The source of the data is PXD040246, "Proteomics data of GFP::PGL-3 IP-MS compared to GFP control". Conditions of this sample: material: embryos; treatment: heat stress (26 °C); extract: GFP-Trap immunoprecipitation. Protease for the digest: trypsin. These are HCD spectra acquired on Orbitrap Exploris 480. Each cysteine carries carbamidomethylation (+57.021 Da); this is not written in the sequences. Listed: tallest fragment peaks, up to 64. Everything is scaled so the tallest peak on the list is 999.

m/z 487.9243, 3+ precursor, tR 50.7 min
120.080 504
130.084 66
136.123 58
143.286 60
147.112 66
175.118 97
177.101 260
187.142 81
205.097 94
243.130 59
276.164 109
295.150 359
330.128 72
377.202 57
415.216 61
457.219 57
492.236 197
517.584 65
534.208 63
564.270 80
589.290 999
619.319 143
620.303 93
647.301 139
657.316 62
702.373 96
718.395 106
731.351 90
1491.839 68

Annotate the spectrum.
175.118 y1+ +R
276.164 y2+ +T
492.236 y4+ +SE
589.290 y5+ +P
295.150 y5++
702.373 y6+ +I
205.097 b2+ +GF
534.208 b5+ +VDD
647.301 b6+ +I
177.101 a2+
330.128 internal VDD
120.080 immonium F

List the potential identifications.
GFVDDIIIPSETR
Confidence in the match: 0.99
Other candidates: nothing close